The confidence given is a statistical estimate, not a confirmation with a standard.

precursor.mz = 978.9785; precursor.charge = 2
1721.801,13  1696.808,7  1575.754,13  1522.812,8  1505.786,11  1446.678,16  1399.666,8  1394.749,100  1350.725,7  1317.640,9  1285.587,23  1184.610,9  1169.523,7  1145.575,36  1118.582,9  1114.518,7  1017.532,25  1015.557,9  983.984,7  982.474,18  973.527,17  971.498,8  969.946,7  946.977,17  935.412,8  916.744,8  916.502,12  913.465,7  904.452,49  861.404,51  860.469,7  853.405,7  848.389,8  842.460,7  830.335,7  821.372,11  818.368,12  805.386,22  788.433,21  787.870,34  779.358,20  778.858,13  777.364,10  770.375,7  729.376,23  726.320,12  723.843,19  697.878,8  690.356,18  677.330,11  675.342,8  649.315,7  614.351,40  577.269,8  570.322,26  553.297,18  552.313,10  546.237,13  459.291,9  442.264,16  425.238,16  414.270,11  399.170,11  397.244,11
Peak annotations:
414.27 → y4
675.34 → y6
788.43 → y7
1015.56 → y9
1696.81 → y14
1169.52 → b9
397.24 → y4-NH3
946.98 → prec-CH4SO++
Interpretation: IM[Oxidation]YDQFQNILNM[Oxidation]GPLK (prob. 90%)
Precursor error: -3.1 ppm | Backbone bonds with an ion: 5 of 15 | Residues whose order the peaks leave open: I1-M2, Y3-Q7, N8-I9, N11-M12, G13-K16

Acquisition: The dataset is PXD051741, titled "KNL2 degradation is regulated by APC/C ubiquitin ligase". The sample was obtained from Arabidopsis thaliana. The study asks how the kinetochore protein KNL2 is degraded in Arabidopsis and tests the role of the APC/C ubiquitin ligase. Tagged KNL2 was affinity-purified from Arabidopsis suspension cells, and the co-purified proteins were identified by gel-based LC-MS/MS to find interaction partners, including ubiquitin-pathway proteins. Sample details: extract: IgG bead affinity purification, in-gel tryptic digest. Digestion protease: trypsin. Data were collected on maXis.